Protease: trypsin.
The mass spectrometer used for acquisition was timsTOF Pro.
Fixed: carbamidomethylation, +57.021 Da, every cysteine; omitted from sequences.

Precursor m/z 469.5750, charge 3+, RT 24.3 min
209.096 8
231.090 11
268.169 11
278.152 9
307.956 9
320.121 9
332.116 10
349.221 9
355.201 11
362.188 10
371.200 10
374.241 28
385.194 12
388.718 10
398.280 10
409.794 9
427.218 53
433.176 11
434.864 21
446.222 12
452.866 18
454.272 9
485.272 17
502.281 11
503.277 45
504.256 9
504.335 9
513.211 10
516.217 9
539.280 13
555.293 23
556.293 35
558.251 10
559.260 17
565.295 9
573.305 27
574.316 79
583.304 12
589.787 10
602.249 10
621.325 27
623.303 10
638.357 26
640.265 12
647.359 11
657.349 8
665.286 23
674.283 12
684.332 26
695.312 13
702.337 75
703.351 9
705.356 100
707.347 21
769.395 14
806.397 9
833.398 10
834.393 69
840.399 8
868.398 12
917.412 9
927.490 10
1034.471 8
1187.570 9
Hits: {"M[+15.9949]KPVTEMAEINK": "90%"}
Modified residues: oxidation on M1
Formula: C59H103N15O20S2
Precursor mass error: +6.1 ppm
Intensity explained: 50%
Order not fixed by the main ion series: M1-T5, I10-K12
Marked peaks: 278.152 [b5-H2O^2], 374.241 [y3], 427.218 [int(PVTE)], 433.176 [int(TEMA)], 485.272 [y4-H2O], 503.277 [y4], 555.293 [b5-H2O], 573.305 [b5], 574.316 [y5], 621.325 [y11-H2O^2], 684.332 [b6-H2O], 702.337 [b6], 705.356 [y6], 833.398 [b7], 834.393 [y7]